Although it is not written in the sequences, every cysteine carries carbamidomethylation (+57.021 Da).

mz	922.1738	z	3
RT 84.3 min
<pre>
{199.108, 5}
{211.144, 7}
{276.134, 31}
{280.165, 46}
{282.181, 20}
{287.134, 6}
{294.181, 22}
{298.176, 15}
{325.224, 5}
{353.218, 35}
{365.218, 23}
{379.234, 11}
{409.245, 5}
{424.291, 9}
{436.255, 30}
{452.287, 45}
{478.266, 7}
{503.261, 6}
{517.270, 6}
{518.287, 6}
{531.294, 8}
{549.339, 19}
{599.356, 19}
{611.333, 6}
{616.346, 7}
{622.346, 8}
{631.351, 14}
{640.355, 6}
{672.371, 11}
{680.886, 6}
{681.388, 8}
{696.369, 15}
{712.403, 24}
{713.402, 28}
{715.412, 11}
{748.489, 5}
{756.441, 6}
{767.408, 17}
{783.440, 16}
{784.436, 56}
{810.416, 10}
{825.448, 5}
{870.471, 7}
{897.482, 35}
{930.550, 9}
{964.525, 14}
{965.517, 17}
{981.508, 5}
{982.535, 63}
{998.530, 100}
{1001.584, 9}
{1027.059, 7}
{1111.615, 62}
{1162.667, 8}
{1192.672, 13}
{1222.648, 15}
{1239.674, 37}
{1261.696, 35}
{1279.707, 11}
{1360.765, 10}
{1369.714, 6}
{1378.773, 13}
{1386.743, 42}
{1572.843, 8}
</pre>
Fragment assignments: 294.18 = y2; 365.22 = y3; 436.26 = y4; 549.34 = y5; 712.40 = y6; 783.44 = y7; 897.48 = y8; 998.53 = y9; 1111.62 = y10; 1239.67 = y11; 1386.74 = y12; 1572.84 = y14; 282.18 = b3; 353.22 = b4; 452.29 = b5; 599.36 = b6; 713.40 = b7; 784.44 = b8; 982.54 = b10; 1192.67 = b12; 1279.71 = b13; 1378.77 = b14; 981.51 = y9-NH3; 1222.65 = y11-NH3; 611.33 = y11-H2O++; 1369.71 = y12-NH3; 696.37 = b7-NH3; 767.41 = b8-NH3; 964.53 = b10-H2O; 965.52 = b10-NH3; 1261.70 = b13-H2O; 1360.77 = b14-H2O; 325.22 = a4; 424.29 = a5; 756.44 = a8; 199.11 = int PT; 211.14 = int PL; 276.13 = int FQ; 280.17 = int PLS-H2O; 287.13 = int TNA; 298.18 = int PLS; 409.25 = int PTPL; 672.37 = int PLSVFQ
First choice: PALAVFNAPTPLSVFQITNAYLAAFK
ID confidence: confident
Mass error: -0.1 ppm; Intensity explained: 86%; Cleavages seen: 20 of 25; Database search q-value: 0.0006

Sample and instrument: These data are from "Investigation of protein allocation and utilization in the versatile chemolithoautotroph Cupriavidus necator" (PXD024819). Taxonomy: Cupriavidus necator H16. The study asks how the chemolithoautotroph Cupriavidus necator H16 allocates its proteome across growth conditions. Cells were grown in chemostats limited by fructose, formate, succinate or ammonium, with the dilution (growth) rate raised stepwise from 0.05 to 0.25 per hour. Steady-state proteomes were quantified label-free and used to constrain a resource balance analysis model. Sample details: strain: H16 (DSM 428); genome: GCA_000009285.2; material: whole cells; setting: chemostat steady state; medium: minimal medium, ammonium limitation (fructose carbon source); dilution rate: 0.20 per hour. The protease used was trypsin. Recorded with HCD fragmentation (instrument: Q Exactive HF).